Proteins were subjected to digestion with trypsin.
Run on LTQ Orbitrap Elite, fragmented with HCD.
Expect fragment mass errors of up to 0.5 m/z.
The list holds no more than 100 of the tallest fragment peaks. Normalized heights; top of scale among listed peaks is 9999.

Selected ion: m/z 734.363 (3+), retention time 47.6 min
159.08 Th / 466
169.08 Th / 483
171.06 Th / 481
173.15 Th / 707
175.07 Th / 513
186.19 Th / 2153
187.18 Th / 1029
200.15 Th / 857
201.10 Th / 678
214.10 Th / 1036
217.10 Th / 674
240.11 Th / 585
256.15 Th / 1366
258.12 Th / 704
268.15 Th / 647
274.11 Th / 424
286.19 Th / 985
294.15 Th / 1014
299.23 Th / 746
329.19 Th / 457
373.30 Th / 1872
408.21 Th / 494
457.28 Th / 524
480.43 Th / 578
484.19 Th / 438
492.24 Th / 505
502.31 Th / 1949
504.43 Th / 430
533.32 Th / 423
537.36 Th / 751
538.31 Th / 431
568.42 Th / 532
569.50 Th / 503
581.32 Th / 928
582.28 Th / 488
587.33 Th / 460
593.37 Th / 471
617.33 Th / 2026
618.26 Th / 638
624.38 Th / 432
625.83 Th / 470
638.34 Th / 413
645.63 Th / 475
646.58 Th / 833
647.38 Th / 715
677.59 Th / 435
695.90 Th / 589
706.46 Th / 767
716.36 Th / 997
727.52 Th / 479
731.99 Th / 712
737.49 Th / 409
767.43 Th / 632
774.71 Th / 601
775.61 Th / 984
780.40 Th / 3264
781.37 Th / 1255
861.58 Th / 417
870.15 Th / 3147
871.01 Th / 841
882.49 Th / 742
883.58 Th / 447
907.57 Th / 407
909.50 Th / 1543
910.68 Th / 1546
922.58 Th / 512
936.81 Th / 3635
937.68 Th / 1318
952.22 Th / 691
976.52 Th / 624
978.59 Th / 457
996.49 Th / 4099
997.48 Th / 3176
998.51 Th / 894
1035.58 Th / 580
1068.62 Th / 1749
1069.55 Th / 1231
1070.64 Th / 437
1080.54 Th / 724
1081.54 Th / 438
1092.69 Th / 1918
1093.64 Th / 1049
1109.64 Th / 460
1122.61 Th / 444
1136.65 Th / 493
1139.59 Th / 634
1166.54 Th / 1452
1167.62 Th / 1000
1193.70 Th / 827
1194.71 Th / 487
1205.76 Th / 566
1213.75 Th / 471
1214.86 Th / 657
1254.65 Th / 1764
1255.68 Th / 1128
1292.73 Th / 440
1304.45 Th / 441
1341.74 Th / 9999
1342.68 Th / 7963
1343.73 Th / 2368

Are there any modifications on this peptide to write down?
No, there is none to report.

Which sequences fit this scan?
#1 AKVPYFESLGISEYDEPTR 99%

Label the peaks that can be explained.
175.07: y1
200.15: b2
299.23: b3
373.30: y3
502.31: y4
617.33: y5
618.26: y5 M+1
706.46: b6
780.40: y6
781.37: y6 M+1
909.50: y7
922.58: b8
996.49: y8
997.48: y8 M+1
1035.58: b9
1092.69: b10
1093.64: b10 M+1
1109.64: y9
1166.54: y10
1167.62: y10 M+1
1205.76: b11
1292.73: b12

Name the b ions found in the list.
b2, b3, b6, b8, b9, b10, b11 and b12.

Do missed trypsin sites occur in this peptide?
The number of missed sites is 1: after K2.

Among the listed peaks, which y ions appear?
y1, y3, y4, y5, y6, y7, y8, y9 and y10.